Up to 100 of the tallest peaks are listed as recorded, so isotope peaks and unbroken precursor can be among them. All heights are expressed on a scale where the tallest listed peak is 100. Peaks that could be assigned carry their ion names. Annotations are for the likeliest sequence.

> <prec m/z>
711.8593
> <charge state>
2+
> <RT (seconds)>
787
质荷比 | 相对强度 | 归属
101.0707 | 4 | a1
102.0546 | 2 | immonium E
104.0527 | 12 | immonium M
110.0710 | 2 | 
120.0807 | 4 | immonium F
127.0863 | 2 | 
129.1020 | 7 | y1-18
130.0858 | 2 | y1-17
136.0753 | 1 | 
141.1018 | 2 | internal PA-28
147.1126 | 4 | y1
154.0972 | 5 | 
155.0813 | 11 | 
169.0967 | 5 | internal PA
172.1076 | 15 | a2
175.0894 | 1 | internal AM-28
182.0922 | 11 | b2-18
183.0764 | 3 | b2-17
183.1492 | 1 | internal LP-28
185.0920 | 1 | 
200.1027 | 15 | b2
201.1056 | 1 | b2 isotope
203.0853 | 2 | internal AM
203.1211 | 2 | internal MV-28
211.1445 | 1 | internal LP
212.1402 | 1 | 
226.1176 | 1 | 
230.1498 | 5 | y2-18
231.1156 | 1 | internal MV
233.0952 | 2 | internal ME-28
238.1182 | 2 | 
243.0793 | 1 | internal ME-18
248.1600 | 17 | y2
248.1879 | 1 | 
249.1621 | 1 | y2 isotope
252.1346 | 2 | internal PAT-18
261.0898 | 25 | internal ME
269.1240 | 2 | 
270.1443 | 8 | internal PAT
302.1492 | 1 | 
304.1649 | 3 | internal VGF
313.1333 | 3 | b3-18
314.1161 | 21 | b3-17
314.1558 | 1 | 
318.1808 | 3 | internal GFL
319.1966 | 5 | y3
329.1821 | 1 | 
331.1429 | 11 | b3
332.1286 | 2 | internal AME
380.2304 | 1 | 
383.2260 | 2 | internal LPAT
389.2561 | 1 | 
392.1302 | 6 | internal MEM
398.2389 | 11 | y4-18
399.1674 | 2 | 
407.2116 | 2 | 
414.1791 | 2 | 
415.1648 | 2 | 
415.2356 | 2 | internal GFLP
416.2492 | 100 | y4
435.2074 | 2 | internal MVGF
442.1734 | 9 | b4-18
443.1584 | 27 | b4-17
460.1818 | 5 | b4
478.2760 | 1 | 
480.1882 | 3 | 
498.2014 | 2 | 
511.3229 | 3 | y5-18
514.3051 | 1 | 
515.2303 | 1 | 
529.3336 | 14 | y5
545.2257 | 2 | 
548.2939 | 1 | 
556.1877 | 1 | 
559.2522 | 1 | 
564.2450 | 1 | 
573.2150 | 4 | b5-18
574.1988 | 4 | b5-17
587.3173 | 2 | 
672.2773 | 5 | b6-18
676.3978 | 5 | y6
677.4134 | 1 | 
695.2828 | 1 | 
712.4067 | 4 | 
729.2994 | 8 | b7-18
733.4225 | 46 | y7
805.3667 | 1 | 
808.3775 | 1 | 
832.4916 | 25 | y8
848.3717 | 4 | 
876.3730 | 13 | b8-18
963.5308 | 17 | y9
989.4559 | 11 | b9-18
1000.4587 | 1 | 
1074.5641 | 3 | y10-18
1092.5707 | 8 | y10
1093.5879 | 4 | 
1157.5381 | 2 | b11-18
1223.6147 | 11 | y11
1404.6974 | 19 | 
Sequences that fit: {"QAMEMVGFLPATK": 0.99}
Formula: C63H103N15O18S2 | Calculated monoisotopic mass: 1421.7047 Da | Error: -0.5 ppm | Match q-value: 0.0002 | Neutral mass: 1421.704 Da | Residues whose order the peaks leave open: Q1-A2

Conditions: Cleaved with trypsin. The experiment used Orbitrap Fusion Lumos as its mass spectrometer.